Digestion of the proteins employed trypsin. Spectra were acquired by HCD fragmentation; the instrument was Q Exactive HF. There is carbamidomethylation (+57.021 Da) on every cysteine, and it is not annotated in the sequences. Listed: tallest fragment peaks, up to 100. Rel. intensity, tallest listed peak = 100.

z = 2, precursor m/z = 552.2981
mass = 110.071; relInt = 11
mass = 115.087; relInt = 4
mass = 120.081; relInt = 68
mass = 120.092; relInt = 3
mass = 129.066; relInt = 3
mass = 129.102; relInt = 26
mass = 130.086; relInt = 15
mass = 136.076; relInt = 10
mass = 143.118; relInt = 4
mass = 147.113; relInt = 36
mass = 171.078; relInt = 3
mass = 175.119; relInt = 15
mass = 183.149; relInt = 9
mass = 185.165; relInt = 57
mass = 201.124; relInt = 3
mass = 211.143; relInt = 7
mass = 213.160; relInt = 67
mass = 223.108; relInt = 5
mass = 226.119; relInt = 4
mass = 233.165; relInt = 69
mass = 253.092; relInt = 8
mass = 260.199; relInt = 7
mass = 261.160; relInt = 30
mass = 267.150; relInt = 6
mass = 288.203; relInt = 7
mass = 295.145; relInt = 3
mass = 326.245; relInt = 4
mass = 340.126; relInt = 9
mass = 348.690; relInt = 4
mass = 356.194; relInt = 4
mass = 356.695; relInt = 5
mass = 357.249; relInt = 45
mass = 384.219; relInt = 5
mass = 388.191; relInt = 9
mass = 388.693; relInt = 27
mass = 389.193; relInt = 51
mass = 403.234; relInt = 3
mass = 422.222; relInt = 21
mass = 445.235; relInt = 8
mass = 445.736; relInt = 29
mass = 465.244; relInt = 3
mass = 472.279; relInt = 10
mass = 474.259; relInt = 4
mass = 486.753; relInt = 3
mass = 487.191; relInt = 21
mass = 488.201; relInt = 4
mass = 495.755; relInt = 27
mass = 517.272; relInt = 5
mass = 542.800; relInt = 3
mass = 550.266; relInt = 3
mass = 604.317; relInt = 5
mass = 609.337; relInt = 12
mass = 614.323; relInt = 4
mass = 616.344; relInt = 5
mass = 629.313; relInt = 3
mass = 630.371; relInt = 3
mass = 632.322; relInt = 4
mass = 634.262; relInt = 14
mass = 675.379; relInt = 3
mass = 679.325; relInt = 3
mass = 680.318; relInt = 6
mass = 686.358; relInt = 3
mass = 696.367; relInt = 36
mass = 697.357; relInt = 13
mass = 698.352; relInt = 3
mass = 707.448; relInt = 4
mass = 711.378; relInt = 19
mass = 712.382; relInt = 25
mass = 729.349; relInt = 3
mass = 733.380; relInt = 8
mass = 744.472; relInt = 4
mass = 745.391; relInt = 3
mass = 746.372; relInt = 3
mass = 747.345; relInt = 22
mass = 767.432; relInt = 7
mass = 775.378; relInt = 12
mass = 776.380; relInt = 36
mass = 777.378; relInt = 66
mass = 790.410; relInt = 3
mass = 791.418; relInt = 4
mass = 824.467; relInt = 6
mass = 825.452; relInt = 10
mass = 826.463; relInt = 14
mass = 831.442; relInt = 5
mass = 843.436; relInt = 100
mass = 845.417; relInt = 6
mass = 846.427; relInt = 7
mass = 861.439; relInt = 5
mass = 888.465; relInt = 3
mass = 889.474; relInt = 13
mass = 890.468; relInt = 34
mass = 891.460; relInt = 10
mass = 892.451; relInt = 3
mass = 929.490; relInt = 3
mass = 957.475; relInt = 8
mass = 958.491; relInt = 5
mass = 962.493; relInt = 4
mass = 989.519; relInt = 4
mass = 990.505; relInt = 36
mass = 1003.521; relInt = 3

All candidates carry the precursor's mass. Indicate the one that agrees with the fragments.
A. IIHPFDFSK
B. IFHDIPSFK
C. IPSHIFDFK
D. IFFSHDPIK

Answer: D (IFFSHDPIK). Matching b and y ions: 4 for A, 7 for B, 5 for C and 15 for D.

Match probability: 99%
Ions assigned:
imm H 110.071
imm F 120.081
y1-H2O 129.102
y1-NH3 130.086
y1 147.113
PI-CO internal 183.149
PI internal 211.143
a2 233.165
HD internal 253.092
y2 260.199
b2 261.160
FF-CO internal 267.150
FF internal 295.145
SHD internal 340.126
y6++ 348.690
y3 357.249
y7++ 422.222
y4 472.279
y8-H2O++ 486.753
FSHD internal 487.191
y8++ 495.755
y5 609.337
b5 632.322
y6 696.367
b6 747.345
y7 843.436
a8 929.490
b8 957.475
y8 990.505